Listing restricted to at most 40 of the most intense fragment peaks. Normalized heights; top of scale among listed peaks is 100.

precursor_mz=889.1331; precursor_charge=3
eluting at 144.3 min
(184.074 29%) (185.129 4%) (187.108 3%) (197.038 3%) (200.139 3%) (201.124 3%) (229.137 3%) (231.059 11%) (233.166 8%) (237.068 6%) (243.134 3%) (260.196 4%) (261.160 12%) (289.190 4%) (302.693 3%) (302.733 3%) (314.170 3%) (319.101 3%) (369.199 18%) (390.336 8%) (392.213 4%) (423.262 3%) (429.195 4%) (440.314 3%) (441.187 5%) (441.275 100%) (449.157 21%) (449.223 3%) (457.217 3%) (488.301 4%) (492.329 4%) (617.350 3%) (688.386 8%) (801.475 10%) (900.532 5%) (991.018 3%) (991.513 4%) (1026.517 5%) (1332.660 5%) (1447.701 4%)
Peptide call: LFVSSGTLSVNIDGSC(+57.02)QVLAEEVLK
How sure: fairly high, 90%
Could also be: none
Mods: carbamidomethylation on C16
Elemental formula: C116H193N29O40S
Error: +3.5 ppm
Explained intensity: 19%
Bonds covered: 9 of 24
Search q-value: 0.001
Source protein: ATP synthase subunit delta, mitochondrial (F58F12.1, Q09544)
Protein positions: 90-114
Protein's organism: Caenorhabditis elegans
Precursor neutral mass: 2664.377 Da
Stretches of unproven order: L1-F2, V3-I12, G14-Q17, E22-V23, L24-K25
Peak assignments: 261.160 [b2]; 801.475 [y7]; 688.386 [y6]; 233.166 [a2]; 900.532 [y8]; 1332.660 [y12]; 260.196 [y2]; 488.301 [y4]; 1447.701 [y13]; 617.350 [y5]

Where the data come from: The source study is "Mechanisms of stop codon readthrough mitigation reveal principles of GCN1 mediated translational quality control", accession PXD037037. Organisms in this study: Caenorhabditis elegans and Homo sapiens. Proteolysis: trypsin. Spectra were acquired by HCD fragmentation; the instrument was Q Exactive HF.